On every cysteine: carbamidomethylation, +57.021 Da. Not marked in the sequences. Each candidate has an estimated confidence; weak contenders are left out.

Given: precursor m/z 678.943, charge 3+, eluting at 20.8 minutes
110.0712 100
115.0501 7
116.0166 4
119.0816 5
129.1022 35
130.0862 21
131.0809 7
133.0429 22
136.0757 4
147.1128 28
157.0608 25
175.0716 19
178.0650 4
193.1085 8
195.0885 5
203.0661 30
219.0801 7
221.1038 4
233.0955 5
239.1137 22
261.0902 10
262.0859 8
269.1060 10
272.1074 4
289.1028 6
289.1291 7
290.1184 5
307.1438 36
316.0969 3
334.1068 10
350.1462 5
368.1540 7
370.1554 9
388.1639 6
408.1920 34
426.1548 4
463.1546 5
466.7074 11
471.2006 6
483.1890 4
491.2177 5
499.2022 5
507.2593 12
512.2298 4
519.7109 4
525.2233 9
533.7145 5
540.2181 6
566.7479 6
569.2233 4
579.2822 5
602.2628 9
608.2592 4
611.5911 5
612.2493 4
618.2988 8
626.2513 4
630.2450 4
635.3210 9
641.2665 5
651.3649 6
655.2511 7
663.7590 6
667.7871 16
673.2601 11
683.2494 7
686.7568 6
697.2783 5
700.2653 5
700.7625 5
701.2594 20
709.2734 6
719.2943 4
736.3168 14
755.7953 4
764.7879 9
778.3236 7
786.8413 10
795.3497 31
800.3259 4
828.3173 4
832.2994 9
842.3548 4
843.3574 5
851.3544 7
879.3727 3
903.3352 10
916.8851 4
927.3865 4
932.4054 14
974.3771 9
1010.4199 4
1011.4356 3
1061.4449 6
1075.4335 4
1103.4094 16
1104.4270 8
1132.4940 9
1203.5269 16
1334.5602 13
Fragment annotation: 147.1128: y1 | 307.1438: y2 | 408.1920: y3 | 507.2593: y4 | 635.3210: y5 | 795.3497: y6 | 932.4054: y7 | 466.7074: y7++ | 1061.4449: y8 | 1132.4940: y9 | 566.7479: y9++ | 1203.5269: y10 | 602.2628: y10++ | 1334.5602: y11 | 667.7871: y11++ | 736.3168: y12++ | 786.8413: y13++ | 851.3544: y14++ | 916.8851: y15++ | 611.5911: y15+++ | 203.0661: b2 | 334.1068: b3 | 463.1546: b4 | 701.2594: b6 | 832.2994: b7 | 903.3352: b8 | 974.3771: b9 | 1103.4094: b10 | 700.7625: b12++ | 764.7879: b13++ | 129.1022: y1-H2O | 130.0862: y1-NH3 | 290.1184: y2-NH3 | 618.2988: y5-NH3 | 778.3236: y6-NH3 | 842.3548: y14-H2O++ | 316.0969: b3-H2O | 683.2494: b6-H2O | 175.0716: a2 | 673.2601: precursor-NH3+++ | 221.1038: int TH-H2O | 233.0955: int ME-CO | 239.1137: int TH | 261.0902: int ME | 262.0859: int TC | 269.1060: int HM | 350.1462: int ETH-H2O | 368.1540: int ETH | 370.1554: int THM | 388.1639: int CQV | 426.1548: int HCQ | 525.2233: int HCQV | 110.0712: imm(H) | 133.0429: imm(C(cam))
Suggested sequence: SDMETHMAAEHCQVTCK, firm
Modified residues: only the fixed ones | Chemical formula: C79H127N25O30S4 | Cleavages seen: 15 of 16 | Protein: TRAF-type zinc finger domain-containing protein 1 (TRAFD1, O14545) | Organism: Homo sapiens | Precursor neutral mass: 2033.807 Da | Order not shown by the fragments: S1-D2

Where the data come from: Sample organism: Homo sapiens. Sample details: strain: U2OS; material: cells; genotype: TMEM55B wild type-GFP expression (adenovirus); treatment: sodium arsenite; dose: 300 µM; time: 2 h; extract: GFP pull-down, gel band, chymotrypsin digest. Precursors were fragmented using HCD; instrument: Orbitrap Fusion Lumos.